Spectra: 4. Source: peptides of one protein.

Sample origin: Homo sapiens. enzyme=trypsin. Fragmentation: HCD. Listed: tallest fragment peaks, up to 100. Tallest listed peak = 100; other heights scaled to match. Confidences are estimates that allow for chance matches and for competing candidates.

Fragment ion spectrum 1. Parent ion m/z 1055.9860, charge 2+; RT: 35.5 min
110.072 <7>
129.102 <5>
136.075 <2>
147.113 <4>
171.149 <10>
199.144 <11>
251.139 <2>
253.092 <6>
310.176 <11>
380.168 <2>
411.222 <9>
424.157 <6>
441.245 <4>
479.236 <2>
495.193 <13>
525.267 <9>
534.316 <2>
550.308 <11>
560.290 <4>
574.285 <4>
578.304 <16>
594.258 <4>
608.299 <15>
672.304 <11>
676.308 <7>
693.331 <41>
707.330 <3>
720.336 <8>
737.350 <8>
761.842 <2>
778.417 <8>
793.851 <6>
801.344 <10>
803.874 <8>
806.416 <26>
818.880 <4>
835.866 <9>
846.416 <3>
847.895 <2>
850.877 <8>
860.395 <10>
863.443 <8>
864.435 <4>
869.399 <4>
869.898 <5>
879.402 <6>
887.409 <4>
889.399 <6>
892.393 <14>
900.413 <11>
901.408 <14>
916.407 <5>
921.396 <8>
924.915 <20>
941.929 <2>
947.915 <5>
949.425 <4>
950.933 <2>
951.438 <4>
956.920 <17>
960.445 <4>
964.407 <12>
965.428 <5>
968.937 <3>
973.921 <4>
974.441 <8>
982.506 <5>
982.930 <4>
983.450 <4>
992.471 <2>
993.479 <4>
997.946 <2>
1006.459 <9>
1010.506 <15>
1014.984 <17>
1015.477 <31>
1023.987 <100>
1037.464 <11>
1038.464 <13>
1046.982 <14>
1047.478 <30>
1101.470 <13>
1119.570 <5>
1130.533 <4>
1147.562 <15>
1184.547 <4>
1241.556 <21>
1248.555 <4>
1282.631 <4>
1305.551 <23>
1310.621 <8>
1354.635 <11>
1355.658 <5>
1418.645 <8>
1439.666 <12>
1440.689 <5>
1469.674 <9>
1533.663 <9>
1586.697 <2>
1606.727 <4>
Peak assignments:
147.11: y1
310.18: y2
411.22: y3
525.27: y4
672.30: y5
801.34: y6
964.41: y7
1101.47: y8
1305.55: y10
1418.65: y11
1533.66: y12
835.87: y13 2+
921.40: y15 2+
956.92: y16 2+
1006.46: y17 2+
199.14: b2
441.25: b5
578.30: b6
693.33: b7
806.42: b8
863.44: b9
1010.51: b10
1147.56: b11
574.29: b11 2+
1310.62: b12
1439.67: b13
720.34: b13 2+
1586.70: b14
793.85: b14 2+
850.88: b15 2+
901.41: b16 2+
982.93: b17 2+
129.10: y1-H2O
608.30: y5-CH4SO
737.35: y6-CH4SO
900.41: y7-CH4SO
1037.46: y8-CH4SO
1241.56: y10-CH4SO
1354.64: y11-CH4SO
1469.67: y12-CH4SO
1606.73: y13-CH4SO
889.40: y15-CH4SO 2+
924.92: y16-CH4SO 2+
947.92: y16-H2O 2+
997.95: y17-NH3 2+
560.29: b6-H2O
676.31: b7-NH3
846.42: b9-NH3
993.48: b10-NH3
1130.53: b11-NH3
892.39: b16-H2O 2+
973.92: b17-H2O 2+
171.15: a2
550.31: a6
778.42: a8
982.51: a10
1119.57: a11
1282.63: a12
1023.99: prec-CH4SO 2+
1046.98: prec-H2O 2+
1047.48: prec-NH3 2+
253.09: internal HD
380.17: internal AGNH
424.16: internal GNHD
110.07: imm H
136.08: imm Y
1038.46: y8-CH4SO isotope
Best hit: VVAGNHDIGFHYEM[+15.9949]NTYK
Match confidence: 0.99

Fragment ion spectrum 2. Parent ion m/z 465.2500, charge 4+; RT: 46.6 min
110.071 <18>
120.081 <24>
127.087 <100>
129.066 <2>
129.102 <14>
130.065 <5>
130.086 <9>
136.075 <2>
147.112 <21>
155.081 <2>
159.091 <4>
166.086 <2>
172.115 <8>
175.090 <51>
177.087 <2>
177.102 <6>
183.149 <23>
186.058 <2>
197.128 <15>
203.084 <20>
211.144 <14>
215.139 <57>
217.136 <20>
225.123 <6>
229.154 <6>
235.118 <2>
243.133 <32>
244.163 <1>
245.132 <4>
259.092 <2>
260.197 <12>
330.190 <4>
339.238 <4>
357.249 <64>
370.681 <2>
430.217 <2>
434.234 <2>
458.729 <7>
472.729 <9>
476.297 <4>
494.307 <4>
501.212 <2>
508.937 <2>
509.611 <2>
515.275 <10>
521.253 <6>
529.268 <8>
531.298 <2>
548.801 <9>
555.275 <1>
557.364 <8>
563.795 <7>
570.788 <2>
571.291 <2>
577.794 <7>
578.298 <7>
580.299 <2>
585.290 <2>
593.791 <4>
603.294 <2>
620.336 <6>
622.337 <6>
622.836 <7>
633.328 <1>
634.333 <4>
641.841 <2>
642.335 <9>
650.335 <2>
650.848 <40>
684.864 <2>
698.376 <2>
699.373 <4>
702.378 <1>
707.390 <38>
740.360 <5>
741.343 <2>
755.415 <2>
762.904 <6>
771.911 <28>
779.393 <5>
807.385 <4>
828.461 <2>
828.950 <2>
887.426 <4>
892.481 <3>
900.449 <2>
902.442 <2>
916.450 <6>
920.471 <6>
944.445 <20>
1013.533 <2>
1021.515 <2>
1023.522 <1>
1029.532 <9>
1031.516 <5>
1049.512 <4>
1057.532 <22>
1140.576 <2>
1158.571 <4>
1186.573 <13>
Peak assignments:
147.11: y1
260.20: y2
357.25: y3
494.31: y4
755.42: y6
548.80: y9 2+
622.34: y10 2+
650.85: y11 2+
434.23: y11 3+
707.39: y12 2+
771.91: y13 2+
828.46: y14 2+
203.08: b2
571.29: b15 3+
129.10: y1-H2O
130.09: y1-NH3
339.24: y3-H2O
476.30: y4-H2O
642.34: y11-NH3 2+
762.90: y13-H2O 2+
175.09: a2
110.07: imm H
120.08: imm F
622.84: y10 2+ isotope
Best hit: AMIELGFGRQNFHPLK
Match confidence: 0.99

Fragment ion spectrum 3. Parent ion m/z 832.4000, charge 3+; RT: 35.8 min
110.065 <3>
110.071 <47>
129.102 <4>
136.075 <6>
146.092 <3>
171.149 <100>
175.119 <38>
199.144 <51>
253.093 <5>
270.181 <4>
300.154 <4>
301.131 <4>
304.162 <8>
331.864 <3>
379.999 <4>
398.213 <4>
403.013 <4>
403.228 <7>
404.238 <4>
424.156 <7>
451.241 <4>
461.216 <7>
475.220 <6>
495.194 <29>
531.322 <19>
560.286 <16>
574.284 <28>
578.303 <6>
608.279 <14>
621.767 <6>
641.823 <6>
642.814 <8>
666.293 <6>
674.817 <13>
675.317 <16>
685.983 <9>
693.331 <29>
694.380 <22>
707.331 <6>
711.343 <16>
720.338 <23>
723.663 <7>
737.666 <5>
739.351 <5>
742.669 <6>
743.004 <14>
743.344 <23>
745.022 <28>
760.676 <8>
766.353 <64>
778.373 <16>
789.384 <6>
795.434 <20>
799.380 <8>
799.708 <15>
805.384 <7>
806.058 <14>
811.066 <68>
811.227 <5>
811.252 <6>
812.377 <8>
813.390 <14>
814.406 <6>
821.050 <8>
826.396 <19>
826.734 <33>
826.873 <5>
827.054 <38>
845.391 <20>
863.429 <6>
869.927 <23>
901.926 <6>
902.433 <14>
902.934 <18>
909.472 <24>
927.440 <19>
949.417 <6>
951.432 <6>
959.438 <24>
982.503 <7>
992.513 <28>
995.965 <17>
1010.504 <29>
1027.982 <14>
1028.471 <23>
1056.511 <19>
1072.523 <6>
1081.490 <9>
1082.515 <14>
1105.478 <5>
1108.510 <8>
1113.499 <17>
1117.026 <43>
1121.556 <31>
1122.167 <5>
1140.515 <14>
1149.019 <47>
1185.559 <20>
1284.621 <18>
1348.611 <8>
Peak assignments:
175.12: y1
304.16: y2
403.23: y3
531.32: y4
694.38: y5
795.43: y6
909.47: y7
1056.51: y8
1185.56: y9
1348.61: y10
674.82: y10 2+
743.34: y11 2+
845.39: y13 2+
901.93: y14 2+
959.44: y15 2+
1027.98: y16 2+
1113.50: y18 2+
742.67: y18 3+
1149.02: y19 2+
766.35: y19 3+
199.14: b2
270.18: b3
578.30: b6
693.33: b7
863.43: b9
1010.50: b10
574.28: b11 2+
720.34: b13 2+
992.51: y8-CH4SO
1121.56: y9-CH4SO
1284.62: y10-CH4SO
642.81: y10-CH4SO 2+
666.29: y10-NH3 2+
813.39: y13-CH4SO 2+
869.93: y14-CH4SO 2+
927.44: y15-CH4SO 2+
995.97: y16-CH4SO 2+
1117.03: y19-CH4SO 2+
1140.52: y19-NH3 2+
560.29: b6-H2O
675.32: b7-H2O
789.38: b8-NH3
711.34: b13-H2O 2+
171.15: a2
982.50: a10
811.07: prec-CH4SO 3+
826.40: prec-H2O 3+
826.73: prec-NH3 3+
253.09: internal HD
301.13: internal HY
424.16: internal GNHD
110.07: imm H
136.08: imm Y
743.00: y18 3+ isotope
Best hit: VVAGNHDIGFHYEM[+15.9949]NTYKVER
Match confidence: 0.99

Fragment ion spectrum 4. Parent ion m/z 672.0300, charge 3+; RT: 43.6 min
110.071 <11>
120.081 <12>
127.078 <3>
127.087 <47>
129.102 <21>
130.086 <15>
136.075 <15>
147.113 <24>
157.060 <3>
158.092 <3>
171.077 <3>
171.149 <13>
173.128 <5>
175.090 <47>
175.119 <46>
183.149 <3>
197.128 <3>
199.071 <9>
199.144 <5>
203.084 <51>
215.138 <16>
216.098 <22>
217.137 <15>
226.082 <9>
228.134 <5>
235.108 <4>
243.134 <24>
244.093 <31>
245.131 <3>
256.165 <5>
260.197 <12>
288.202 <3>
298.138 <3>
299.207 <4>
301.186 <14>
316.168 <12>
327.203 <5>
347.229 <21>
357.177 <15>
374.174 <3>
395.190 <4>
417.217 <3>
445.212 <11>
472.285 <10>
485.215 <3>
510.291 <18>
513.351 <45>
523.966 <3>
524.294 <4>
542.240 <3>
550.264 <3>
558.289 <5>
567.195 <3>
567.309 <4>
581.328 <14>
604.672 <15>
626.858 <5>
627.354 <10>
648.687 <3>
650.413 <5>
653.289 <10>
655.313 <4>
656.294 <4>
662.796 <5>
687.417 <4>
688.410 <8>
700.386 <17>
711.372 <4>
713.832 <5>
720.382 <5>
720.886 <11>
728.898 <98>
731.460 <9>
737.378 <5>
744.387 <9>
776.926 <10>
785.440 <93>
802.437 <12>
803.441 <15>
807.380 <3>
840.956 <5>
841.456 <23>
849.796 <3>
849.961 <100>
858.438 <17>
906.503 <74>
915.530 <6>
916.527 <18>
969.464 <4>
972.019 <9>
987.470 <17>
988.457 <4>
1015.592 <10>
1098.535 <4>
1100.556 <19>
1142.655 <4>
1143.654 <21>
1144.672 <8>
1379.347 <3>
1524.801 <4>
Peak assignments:
175.12: y1
513.35: y4
650.41: y5
626.86: y10 2+
700.39: y11 2+
728.90: y12 2+
785.44: y13 2+
849.96: y14 2+
906.50: y15 2+
604.67: y15 3+
972.02: y16 2+
203.08: b2
316.17: b3
445.21: b4
558.29: b5
158.09: y1-NH3
720.38: y12-NH3 2+
776.93: y13-NH3 2+
840.96: y14-H2O 2+
841.46: y14-NH3 2+
175.09: a2
417.22: a4
215.14: internal IE-CO
217.14: internal MI-CO
243.13: internal IE
245.13: internal MI
374.17: internal MIE
110.07: imm H
120.08: imm F
Best hit: AMIELGFGRQNFHPLKR
Match confidence: 0.99

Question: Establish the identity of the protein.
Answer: Metallophosphoesterase 1 (MPPE1, Q53F39).

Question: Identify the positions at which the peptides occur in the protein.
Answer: AMIELGFGRQNFHPLK (2-17), AMIELGFGRQNFHPLKR (2-18), VVAGNHDIGFHYEMNTYK (153-170), VVAGNHDIGFHYEMNTYKVER (153-173).

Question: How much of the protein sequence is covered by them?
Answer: 38 of 396 residues covered (10%).